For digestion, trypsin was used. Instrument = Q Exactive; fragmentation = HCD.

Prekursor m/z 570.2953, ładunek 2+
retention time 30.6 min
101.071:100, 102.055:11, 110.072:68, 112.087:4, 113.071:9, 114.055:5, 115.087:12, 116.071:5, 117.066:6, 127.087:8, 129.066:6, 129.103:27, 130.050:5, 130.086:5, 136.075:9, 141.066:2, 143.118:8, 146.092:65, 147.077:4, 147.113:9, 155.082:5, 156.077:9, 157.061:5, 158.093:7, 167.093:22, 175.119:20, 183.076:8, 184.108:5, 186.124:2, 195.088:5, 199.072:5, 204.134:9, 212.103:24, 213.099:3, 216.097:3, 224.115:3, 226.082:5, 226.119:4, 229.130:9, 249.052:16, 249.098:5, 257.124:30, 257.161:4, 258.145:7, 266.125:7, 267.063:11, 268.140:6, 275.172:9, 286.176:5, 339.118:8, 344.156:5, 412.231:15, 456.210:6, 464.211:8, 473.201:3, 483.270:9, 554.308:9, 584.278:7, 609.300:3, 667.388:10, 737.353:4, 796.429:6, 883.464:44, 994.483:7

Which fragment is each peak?
a1 = 101.071; E immonium = 102.055; H immonium = 110.072; b1 = 129.066; y1-H2O = 129.103; y1-NH3 = 130.086; y1 = 147.113; internal QS = 216.097; a2 = 229.130; b2 = 257.124; y2-H2O = 257.161; y2-NH3 = 258.145; internal HQ = 266.125; y2 = 275.172; b3 = 344.156; y3 = 412.231; b4 = 473.201; y4 = 483.270; y5 = 554.308; y6 = 667.388; y7 = 796.429; y8 = 883.464; y9-NH3 = 994.483

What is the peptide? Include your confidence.
  [+57.0215]-AQSELAAHQK | 85%
  none of these | 15%